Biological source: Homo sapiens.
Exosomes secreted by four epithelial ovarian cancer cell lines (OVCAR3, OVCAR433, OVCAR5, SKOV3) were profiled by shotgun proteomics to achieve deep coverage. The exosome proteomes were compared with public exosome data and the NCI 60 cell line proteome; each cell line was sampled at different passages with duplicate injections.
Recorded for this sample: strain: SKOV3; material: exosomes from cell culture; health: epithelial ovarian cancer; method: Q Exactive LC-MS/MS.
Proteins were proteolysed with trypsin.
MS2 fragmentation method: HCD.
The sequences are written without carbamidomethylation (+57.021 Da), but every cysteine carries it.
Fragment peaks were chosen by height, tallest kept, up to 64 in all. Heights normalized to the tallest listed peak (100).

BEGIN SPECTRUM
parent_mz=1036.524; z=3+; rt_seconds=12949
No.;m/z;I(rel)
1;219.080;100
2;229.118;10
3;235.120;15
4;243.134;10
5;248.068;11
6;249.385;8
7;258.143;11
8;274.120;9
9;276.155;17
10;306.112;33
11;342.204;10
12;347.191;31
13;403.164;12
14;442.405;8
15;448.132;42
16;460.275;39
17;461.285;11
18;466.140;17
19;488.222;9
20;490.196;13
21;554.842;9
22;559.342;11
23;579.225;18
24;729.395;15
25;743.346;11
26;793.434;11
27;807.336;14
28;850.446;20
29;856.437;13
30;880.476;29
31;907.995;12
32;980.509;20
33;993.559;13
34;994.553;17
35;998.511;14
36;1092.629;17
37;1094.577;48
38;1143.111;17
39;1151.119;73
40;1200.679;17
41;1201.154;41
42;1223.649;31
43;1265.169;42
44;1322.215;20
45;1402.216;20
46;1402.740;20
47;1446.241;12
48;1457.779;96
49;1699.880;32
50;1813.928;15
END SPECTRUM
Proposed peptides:
  M(ox)ASCLEVLDLFLNQPHMVLSSFVLAEK - 99%
Elemental formula: C139H223N33O41S3
Calculated monoisotopic mass: 3106.5541 Da
Matched intensity: 74%
Cleavages seen: 17 of 26
Taxon: Homo sapiens
Neutral mass: 3106.550 Da
Fragment assignments: {"y2": 276.16, "y3": 347.19, "y4": 460.28, "y5": 559.34, "y7": 793.43, "y8": 880.48, "y9": 993.56, "y10": 1092.63, "y13": 1457.78, "y13^2+": 729.40, "y15": 1699.88, "y15^2+": 850.45, "y17^2+": 980.51, "y19^2+": 1094.58, "y20^2+": 1151.12, "y22^2+": 1265.17, "b2": 219.08, "b3": 306.11, "b4": 466.14, "b5": 579.23, "b7": 807.34, "y2-18": 258.14, "b4-18": 448.13, "internal-EV": 229.12, "internal-PH": 235.12, "internal-LE": 243.13, "internal-SC": 248.07, "internal-CL": 274.12, "internal-LEV": 342.20, "internal-CLE": 403.16, "internal-SCLE": 490.20}